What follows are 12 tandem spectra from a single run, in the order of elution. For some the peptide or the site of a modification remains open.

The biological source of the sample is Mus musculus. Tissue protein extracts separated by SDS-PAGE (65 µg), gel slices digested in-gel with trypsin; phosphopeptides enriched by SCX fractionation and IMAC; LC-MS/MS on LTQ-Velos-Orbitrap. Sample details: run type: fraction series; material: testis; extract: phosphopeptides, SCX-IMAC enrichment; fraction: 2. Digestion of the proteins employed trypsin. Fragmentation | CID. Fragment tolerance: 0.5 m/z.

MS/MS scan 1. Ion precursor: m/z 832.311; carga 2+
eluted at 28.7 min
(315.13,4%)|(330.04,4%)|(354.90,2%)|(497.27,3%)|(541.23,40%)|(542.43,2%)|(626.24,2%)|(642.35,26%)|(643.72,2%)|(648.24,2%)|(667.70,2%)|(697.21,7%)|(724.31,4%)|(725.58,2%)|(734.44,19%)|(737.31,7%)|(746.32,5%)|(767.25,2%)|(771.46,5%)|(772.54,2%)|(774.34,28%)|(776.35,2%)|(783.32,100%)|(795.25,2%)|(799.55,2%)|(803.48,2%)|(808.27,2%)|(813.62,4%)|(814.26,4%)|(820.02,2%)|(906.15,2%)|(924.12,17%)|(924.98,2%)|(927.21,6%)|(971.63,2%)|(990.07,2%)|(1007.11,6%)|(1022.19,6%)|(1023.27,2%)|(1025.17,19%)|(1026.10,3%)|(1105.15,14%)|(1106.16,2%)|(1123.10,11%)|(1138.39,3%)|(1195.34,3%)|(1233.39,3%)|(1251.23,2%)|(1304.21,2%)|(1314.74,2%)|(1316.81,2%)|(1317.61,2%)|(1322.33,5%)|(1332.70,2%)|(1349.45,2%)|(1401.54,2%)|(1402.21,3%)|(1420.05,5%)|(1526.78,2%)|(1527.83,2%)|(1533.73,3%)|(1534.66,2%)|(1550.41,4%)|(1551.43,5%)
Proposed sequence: TAS(ph)EGS(ph)EAETPEAPK, highly likely
Mods: phosphorylation on S3 and phosphorylation on S6
Taxon: Mus musculus
Stretches of unproven order: T1-A2, S3-E4, S6-A8, P11-E12, A13-K15
Fragment ions:
783.32	parent-H3PO4^2+
541.23	y5
642.35	y6
1025.17	b10-H3PO4
924.12	b9-H3PO4
1105.15	b10-H2O
1123.10	b10
697.21	y13-H3PO4^2+
1022.19	b9
1322.33	b13-H3PO4
771.46	y7
746.32	y13^2+
724.31	b7-H3PO4
315.13	y3
1026.10	b10-H3PO4 isotope
1195.34	y11
1138.39	y10
795.25	b8-H3PO4
1349.45	b12
1106.16	b10-H2O isotope
924.98	b9-H3PO4 isotope
1251.23	b12-H3PO4
542.43	y5 isotope
1023.27	b9 isotope
772.54	y7 isotope

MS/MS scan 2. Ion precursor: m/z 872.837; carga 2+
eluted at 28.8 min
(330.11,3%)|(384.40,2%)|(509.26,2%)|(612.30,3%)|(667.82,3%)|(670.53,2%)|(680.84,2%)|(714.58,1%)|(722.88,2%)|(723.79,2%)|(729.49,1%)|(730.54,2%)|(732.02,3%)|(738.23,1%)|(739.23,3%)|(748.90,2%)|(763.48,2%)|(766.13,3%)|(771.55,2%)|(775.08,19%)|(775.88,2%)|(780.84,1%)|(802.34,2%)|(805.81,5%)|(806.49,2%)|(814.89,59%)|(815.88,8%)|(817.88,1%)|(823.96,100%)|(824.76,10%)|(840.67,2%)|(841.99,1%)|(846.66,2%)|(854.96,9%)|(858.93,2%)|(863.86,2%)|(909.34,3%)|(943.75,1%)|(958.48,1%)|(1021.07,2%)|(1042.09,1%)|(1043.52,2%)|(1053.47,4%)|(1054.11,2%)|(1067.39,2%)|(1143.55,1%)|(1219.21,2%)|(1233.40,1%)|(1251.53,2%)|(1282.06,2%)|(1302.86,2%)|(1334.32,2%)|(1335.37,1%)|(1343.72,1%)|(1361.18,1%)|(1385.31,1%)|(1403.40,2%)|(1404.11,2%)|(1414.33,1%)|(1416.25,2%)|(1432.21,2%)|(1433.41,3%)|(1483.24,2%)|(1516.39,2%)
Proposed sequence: SPQPVC(cam)S(ph)PAGSDGT(ph)PK, more likely than not / SPQPVC(cam)S(ph)PAGS(ph)DGTPK, less likely
Localization is not certain.
Taxon: Mus musculus
Fragment ions (top candidate):
823.96	parent-H3PO4^2+
732.02	y14-H3PO4^2+
909.34	y9
667.82	y13-H3PO4^2+
1403.40	b14-H3PO4
1334.32	y13-H3PO4
738.23	b7-H3PO4
1335.37	y13-H3PO4 isotope

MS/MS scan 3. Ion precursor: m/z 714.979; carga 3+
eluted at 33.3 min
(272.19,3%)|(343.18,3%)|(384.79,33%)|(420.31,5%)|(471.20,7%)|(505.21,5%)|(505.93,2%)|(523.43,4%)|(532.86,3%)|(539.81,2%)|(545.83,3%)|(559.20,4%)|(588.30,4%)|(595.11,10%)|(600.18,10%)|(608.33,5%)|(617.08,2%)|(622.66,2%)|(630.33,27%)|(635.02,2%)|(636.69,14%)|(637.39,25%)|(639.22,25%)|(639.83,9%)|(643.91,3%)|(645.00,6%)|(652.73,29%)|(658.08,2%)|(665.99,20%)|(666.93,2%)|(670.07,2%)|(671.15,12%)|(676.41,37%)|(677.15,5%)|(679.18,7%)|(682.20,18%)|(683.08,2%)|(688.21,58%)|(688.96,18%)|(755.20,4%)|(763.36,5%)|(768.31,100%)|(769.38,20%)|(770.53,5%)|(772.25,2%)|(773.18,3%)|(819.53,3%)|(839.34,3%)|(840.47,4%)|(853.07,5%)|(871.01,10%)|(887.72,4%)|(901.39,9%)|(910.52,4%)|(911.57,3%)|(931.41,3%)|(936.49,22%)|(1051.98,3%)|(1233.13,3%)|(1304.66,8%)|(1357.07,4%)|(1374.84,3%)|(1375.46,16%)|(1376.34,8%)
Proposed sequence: GPS(ph)PSS(ph)PTPPPAAAPAEQAPR, about even / GPS(ph)PSSPT(ph)PPPAAAPAEQAPR, less likely / GPSPS(ph)S(ph)PTPPPAAAPAEQAPR, less likely
Localization is not certain.
Taxon: Mus musculus
Fragment ions (top candidate):
768.31	y7
688.21	b14^2+
384.79	y7^2+
652.73	b13^2+
639.22	b14-H3PO4^2+
936.49	b19^2+
769.38	y7 isotope
682.20	parent-H3PO4^3+
1375.46	b14
636.69	y13^2+
671.15	y6
871.01	b8
600.18	y5
1376.34	b14 isotope
471.20	y4
420.31	y8^2+
763.36	b16-H2O^2+
608.33	b12-H2O^2+
910.52	y9
588.30	y12^2+
839.34	y8
773.18	b8-H3PO4
343.18	y3
532.86	b11-H3PO4^2+
272.19	y2
819.53	y16^2+
617.08	b12^2+
772.25	b16^2+
539.81	y11^2+
505.93	b5

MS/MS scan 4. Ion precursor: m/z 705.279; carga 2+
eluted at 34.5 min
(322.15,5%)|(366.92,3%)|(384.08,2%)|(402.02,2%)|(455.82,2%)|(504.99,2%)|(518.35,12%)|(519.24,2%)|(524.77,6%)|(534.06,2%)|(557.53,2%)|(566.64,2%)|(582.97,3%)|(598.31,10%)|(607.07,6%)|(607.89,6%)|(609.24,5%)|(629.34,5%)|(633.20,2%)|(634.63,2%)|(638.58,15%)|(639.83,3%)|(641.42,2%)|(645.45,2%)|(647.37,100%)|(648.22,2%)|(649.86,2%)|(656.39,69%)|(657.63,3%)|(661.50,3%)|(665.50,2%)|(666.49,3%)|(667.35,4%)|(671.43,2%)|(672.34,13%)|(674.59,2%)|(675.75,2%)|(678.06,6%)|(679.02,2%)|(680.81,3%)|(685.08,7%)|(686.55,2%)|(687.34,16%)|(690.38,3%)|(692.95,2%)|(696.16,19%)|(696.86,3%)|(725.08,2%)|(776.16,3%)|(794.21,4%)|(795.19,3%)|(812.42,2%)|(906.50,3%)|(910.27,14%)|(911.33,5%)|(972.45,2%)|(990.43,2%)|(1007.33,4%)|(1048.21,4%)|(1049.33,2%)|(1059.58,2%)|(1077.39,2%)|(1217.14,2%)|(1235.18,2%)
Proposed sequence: SGTSS(ph)PQS(ph)PVFR, highly likely / SGTS(ph)SPQS(ph)PVFR, less likely
Localization is not certain.
Mods: phosphorylation on S5 and phosphorylation on S8
Taxon: Mus musculus
Stretches of unproven order: S1-G2, T3-S5, P6-Q7, P9-V10, F11-R12
Fragment ions (top candidate):
656.39	parent-H3PO4^2+
696.16	parent-H2O^2+
910.27	y7
518.35	y4
685.08	y5
911.33	y7 isotope
322.15	y2
667.35	y5-H2O
794.21	b8-H3PO4
633.20	y10^2+
812.42	y7-H3PO4
402.02	b5-H3PO4
519.24	y4 isotope
990.43	b10-H3PO4

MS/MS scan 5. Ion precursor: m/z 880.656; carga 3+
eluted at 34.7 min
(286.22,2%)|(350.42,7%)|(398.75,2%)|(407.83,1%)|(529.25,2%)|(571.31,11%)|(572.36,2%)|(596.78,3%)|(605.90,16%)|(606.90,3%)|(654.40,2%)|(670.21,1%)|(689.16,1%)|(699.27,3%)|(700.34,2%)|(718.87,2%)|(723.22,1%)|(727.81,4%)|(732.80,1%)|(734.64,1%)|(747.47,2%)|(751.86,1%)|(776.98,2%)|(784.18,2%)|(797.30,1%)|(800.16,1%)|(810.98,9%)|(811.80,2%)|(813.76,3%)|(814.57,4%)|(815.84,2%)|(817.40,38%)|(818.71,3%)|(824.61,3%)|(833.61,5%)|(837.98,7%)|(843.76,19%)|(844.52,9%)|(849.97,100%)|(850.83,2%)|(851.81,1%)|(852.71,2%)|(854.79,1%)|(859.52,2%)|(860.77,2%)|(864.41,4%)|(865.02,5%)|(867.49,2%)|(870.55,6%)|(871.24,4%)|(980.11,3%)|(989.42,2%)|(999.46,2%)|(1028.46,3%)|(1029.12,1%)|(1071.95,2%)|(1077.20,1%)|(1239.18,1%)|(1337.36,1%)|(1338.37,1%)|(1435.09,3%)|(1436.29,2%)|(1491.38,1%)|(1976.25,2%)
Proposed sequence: C(cam)SS(ph)SSGGGS(ph)SGDEDGPELDGAPGGGKR, less likely / C(cam)SSS(ph)SGGGS(ph)SGDEDGPELDGAPGGGKR, less likely / C(cam)S(ph)SSSGGGS(ph)SGDEDGPELDGAPGGGKR, less likely / C(cam)SS(ph)SSGGGSS(ph)GDEDGPELDGAPGGGKR, less likely
Localization is not certain.
Fragment ions (top candidate):
605.90	y13^2+
571.31	y6
350.42	y8^2+
865.02	b18-H3PO4^2+
727.81	y15^2+
813.76	y17^2+
699.27	y8
596.78	y13-H2O^2+
654.40	y14-H2O^2+
718.87	y15-H2O^2+
572.36	y6 isotope

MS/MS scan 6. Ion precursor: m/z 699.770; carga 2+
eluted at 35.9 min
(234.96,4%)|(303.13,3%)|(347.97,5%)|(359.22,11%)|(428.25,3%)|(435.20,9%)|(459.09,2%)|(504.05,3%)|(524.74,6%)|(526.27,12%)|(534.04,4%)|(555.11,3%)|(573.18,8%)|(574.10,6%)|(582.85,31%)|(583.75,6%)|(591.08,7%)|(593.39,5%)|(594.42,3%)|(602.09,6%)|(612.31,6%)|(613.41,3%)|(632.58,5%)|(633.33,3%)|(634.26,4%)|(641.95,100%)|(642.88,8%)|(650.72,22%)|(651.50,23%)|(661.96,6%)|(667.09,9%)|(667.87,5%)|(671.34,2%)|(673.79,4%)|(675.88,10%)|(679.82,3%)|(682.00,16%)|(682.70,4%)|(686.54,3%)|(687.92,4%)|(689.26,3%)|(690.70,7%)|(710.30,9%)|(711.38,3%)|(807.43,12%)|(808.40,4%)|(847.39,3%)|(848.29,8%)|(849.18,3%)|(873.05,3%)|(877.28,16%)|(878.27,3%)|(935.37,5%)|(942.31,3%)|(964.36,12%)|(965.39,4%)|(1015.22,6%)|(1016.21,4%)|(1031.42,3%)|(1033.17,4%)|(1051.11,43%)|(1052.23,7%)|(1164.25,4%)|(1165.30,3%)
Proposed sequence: SFISSS(ph)PSS(ph)PSR, more likely than not / SFISS(ph)SPSS(ph)PSR, less likely
Localization is not certain.
Taxon: Mus musculus
Fragment ions (top candidate):
1051.11	y9
582.85	y10^2+
650.72	parent-H3PO4^2+
877.28	y7
526.27	y4
964.36	y8
359.22	y3
435.20	b4
710.30	y6
1052.23	y9 isotope
612.31	y6-H3PO4
965.39	y8 isotope
942.31	b9-H3PO4
689.26	b6
428.25	y4-H3PO4
613.41	y6-H3PO4 isotope
711.38	y6 isotope
878.27	y7 isotope
671.34	b6-H2O

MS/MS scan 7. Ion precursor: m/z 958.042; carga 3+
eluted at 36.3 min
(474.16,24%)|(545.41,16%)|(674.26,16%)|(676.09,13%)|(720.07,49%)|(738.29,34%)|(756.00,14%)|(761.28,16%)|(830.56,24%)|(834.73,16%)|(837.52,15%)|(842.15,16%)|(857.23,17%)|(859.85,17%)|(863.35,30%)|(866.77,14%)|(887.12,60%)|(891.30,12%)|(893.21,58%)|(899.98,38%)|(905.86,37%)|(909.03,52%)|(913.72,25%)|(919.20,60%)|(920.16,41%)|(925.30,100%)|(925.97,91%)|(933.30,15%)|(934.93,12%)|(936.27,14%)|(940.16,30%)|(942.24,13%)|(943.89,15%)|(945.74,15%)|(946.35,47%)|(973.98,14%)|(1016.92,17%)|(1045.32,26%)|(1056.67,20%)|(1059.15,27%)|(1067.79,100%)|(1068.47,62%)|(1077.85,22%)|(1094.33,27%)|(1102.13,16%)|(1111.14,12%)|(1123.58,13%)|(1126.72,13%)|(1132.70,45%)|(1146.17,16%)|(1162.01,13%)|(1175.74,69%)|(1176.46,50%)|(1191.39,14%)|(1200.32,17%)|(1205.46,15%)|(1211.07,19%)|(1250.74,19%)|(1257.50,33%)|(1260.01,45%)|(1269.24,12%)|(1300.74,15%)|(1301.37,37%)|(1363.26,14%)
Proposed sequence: SYSALSEPEPQSSAS(ph)QSS(ph)GASEADSPR, less likely / SYSALSEPEPQSSASQS(ph)SGAS(ph)EADSPR, less likely / SYSALSEPEPQS(ph)SASQSS(ph)GASEADSPR, less likely / SYSALSEPEPQSS(ph)ASQSS(ph)GASEADSPR, less likely
Localization is not certain.
Fragment ions (top candidate):
1067.79	y20^2+
925.30	parent-H3PO4^3+
1175.74	y22^2+
909.03	b17^2+
720.07	y13^2+
1132.70	y21^2+
899.98	b17-H2O^2+
1301.37	b25^2+
738.29	b7
1257.50	b24^2+
1045.32	y11-H3PO4
474.16	y4
1200.32	b23^2+
859.85	b17-H3PO4^2+
545.41	y5
674.26	y6
761.28	y7

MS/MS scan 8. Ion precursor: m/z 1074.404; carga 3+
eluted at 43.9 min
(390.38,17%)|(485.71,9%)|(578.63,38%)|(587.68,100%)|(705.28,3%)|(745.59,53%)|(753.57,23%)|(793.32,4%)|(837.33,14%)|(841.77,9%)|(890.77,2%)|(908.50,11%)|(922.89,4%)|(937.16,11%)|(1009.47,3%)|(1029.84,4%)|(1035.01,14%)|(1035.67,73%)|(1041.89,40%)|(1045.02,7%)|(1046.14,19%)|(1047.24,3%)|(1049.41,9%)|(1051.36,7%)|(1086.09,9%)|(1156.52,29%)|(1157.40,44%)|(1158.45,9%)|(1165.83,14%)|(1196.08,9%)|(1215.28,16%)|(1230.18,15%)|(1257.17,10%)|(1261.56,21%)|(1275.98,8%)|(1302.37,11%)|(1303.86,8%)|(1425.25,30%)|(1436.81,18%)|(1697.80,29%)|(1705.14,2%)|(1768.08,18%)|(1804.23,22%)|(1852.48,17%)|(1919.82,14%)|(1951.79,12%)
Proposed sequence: NYAGEEEEEGS(ph)GS(ph)SEGFEPPAADGQFSGAR, less likely / NYAGEEEEEGS(ph)GSS(ph)EGFEPPAADGQFSGAR, less likely / NYAGEEEEEGSGS(ph)S(ph)EGFEPPAADGQFSGAR, less likely
Localization is not certain.
Taxon: Mus musculus
Fragment ions (top candidate):
587.68	y12^2+
1157.40	b21^2+
1041.89	parent-H3PO4^3+
1156.52	y12-NH3
390.38	y4
1215.28	y23^2+
1230.18	b24-H3PO4^2+
837.33	y8
1919.82	b17
1302.37	y13
908.50	y9
1086.09	y21^2+
1051.36	b9
793.32	b7
705.28	y7-NH3

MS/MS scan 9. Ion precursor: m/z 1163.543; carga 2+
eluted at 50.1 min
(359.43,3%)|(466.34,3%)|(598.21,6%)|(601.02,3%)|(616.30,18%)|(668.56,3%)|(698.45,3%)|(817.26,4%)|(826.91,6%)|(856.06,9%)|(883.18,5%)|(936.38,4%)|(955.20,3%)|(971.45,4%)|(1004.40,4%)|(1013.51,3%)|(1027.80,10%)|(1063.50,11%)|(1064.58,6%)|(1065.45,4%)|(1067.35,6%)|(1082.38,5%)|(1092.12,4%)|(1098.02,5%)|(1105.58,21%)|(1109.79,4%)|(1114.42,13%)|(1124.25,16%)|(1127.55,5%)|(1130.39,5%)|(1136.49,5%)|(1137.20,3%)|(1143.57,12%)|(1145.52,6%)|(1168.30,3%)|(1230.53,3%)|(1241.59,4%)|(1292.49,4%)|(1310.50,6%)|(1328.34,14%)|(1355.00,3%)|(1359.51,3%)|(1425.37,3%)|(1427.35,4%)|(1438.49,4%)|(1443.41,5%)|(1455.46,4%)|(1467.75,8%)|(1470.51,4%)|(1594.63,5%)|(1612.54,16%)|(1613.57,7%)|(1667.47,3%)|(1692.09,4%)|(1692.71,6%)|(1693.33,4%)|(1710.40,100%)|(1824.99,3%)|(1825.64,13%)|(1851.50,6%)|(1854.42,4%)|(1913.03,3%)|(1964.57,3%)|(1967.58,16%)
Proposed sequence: NSVLSDPGLDS(ph)PQTS(ph)PVILAR, about even / NSVLSDPGLDSPQT(ph)S(ph)PVILAR, about even
Localization is not certain.
Taxon: Mus musculus
Fragment ions (top candidate):
1710.40	y15
616.30	b6
1612.54	y15-H3PO4
1967.58	b18
1328.34	y11
1825.64	y16
1114.42	parent-H3PO4^2+
1143.57	y10-H2O
1063.50	y10-H3PO4
856.06	y15^2+
1692.71	y15-H2O
1064.58	y10-H3PO4 isotope
1310.50	y11-H2O
1067.35	b11-H3PO4
598.21	b6-H2O
883.18	b9
1443.41	y12
936.38	y8
1854.42	b17
1292.49	b13-H3PO4
817.26	y7-H2O
1137.20	a11
1425.37	y12-H2O
1013.51	y18^2+
1230.53	y11-H3PO4

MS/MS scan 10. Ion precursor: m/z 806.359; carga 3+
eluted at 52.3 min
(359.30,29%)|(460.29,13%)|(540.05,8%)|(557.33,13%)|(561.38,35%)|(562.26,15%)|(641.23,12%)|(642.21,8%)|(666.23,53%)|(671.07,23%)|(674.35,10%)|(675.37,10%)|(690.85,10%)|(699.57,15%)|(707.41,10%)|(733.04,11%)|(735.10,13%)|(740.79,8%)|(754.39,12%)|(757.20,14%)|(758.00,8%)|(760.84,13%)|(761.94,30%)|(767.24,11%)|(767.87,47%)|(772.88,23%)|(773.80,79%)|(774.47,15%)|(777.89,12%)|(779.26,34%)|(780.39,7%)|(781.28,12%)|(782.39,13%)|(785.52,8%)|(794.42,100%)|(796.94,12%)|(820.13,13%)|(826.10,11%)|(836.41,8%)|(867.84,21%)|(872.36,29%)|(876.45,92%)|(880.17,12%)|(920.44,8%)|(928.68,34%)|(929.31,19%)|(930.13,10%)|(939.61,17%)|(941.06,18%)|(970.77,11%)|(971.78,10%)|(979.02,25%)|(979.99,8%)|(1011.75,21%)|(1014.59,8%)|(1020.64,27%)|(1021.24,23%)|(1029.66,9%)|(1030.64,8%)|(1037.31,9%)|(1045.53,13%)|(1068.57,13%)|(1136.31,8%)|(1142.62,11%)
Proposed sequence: LVNPLELGNSS(ph)S(ph)QDEITTPSR, more likely than not / LVNPLELGNS(ph)SS(ph)QDEITTPSR, less likely
Localization is not certain.
Taxon: Mus musculus
Fragment ions (top candidate):
876.45	y15^2+
773.80	parent-H3PO4^3+
666.23	b6
561.38	y5
779.26	b7
928.68	b16^2+
359.30	y3
872.36	b15^2+
941.06	y16^2+
562.26	y5 isotope
820.13	y14^2+
460.29	y4
880.17	b16-H3PO4^2+
690.85	y11^2+
674.35	y6
836.41	b8
780.39	b7 isotope

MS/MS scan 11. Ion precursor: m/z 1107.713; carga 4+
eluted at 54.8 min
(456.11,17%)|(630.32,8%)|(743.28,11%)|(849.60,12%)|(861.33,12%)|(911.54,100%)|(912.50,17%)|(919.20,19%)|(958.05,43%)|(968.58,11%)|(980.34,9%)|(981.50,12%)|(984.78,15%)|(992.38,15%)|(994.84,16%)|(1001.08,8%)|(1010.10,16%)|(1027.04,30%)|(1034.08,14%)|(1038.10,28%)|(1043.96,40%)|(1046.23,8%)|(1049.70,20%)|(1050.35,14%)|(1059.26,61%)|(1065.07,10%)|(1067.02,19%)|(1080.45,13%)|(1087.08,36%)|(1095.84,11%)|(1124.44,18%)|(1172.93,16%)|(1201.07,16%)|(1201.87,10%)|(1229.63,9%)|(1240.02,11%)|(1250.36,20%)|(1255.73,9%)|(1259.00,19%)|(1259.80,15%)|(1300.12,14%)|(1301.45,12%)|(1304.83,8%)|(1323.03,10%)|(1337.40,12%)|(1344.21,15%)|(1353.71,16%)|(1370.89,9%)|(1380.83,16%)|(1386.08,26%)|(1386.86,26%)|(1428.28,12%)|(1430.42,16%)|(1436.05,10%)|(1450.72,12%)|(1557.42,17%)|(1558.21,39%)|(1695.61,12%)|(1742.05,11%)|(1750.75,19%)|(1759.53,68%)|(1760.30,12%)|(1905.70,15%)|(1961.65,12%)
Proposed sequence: TSES(ph)S(ph)EEFLEEEPEQGVIDFEDESGDKDAQPALETQPR, less likely / TS(ph)ESS(ph)EEFLEEEPEQGVIDFEDESGDKDAQPALETQPR, less likely / TS(ph)ES(ph)SEEFLEEEPEQGVIDFEDESGDKDAQPALETQPR, less likely / T(ph)SESS(ph)EEFLEEEPEQGVIDFEDESGDKDAQPALETQPR, less likely
Localization is not certain.
Fragment ions (top candidate):
911.54	y8
1759.53	b30^2+ or y31^2+
958.05	y26^3+
1043.96	y28^3+
1087.08	y29^3+
1067.02	y19^2+
1259.00	y23^2+
1124.44	y20^2+
1557.42	b12
912.50	y8 isotope
1172.93	b20-H3PO4^2+
1353.71	y12
1344.21	b22^2+
1428.28	b11
1450.72	y13-H2O
1695.61	b29^2+
743.28	y6
1742.05	y16
1323.03	y24^2+
1436.05	y26^2+
1001.08	y27^3+
630.32	y5

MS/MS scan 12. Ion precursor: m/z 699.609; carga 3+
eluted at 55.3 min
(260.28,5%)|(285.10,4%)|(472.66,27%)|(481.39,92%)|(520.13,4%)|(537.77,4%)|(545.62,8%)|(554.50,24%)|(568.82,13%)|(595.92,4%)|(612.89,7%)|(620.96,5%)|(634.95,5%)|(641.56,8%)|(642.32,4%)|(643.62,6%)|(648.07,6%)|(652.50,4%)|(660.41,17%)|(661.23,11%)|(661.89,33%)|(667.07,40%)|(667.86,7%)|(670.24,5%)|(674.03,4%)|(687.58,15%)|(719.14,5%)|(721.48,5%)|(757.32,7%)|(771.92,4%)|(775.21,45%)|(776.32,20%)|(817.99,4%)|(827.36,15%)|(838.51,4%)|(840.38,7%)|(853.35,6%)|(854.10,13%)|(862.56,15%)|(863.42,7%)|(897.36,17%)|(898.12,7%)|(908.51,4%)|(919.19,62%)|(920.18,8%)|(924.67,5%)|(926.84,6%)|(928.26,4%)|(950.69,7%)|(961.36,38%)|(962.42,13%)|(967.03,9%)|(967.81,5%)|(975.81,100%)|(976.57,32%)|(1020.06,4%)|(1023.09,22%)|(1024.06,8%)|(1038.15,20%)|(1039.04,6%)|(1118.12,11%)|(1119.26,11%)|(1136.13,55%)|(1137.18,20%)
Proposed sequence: GTGQS(ph)DDS(ph)DIWDDTALIK, about even / GT(ph)GQSDDS(ph)DIWDDTALIK, less likely / GT(ph)GQS(ph)DDSDIWDDTALIK, less likely
Localization is not certain.
Taxon: Mus musculus
Fragment ions (top candidate):
975.81	b17^2+
481.39	y8^2+
919.19	b16^2+
1136.13	b10
775.21	y7
667.07	parent-H3PO4^3+
961.36	y8
661.89	b11^2+
1023.09	b9
776.32	y7 isotope
1137.18	b10 isotope
1038.15	b10-H3PO4
660.41	y6
687.58	y12-H3PO4^2+
862.56	b15^2+
827.36	b14^2+
568.82	b10^2+
962.42	y8 isotope
1118.12	b10-H2O
967.03	b17-H2O^2+
1024.06	b9 isotope
757.32	y7-H2O
926.84	b17-H3PO4^2+
1039.04	b10-H3PO4 isotope
719.14	b12^2+
537.77	y9^2+